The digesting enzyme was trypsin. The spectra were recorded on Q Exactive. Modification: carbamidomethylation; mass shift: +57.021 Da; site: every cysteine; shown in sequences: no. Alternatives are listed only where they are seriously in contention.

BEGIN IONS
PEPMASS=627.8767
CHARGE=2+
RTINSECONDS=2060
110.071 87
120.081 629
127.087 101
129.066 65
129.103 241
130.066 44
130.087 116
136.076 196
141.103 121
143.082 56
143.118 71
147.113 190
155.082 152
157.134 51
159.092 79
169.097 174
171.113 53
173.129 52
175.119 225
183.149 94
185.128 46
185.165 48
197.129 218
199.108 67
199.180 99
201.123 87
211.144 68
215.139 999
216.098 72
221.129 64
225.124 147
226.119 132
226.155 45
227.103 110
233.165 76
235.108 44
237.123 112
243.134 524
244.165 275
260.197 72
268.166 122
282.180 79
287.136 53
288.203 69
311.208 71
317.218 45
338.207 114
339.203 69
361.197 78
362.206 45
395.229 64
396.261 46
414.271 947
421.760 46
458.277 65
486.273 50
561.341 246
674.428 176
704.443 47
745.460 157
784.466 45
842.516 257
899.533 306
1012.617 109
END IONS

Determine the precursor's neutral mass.
It is 1253.739 Da, since (m/z − 1.00728) × 2 gives that value.

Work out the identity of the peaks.
y1 +K: 147.11
y2 +L: 260.20
y3 +G: 317.22
y4 +P: 414.27
y5 +F: 561.34
y6 +L: 674.43
y7 +A: 745.46
y8 +P: 842.52
y8²⁺: 421.76
y9 +G: 899.53
y10 +L: 1012.62
b2 +EL: 243.13
y1-H2O: 129.10
y1-NH3: 130.09
y4-H2O: 396.26
b2-H2O: 225.12
b3-H2O: 338.21
b4-H2O: 395.23
a2: 215.14
GP-CO internal: 127.09
PA-CO internal: 141.10
LG-CO internal: 143.12
GP internal: 155.08
AL-CO internal: 157.13
PA internal: 169.10
LG internal: 171.11
AL internal: 185.13
GPA internal: 226.12
LGP internal: 268.17
PAL internal: 282.18
LGPA internal: 339.20
imm(F): 120.08

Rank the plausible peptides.
ELLGPALFPGLK [high]

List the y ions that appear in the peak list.
y1, y2, y3, y4, y5, y6, y7, y8, y9 and y10.

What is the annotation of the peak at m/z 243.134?
m/z 243.134 represents b2, namely the first 2 residues (EL), charge 1+.

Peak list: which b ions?
b2.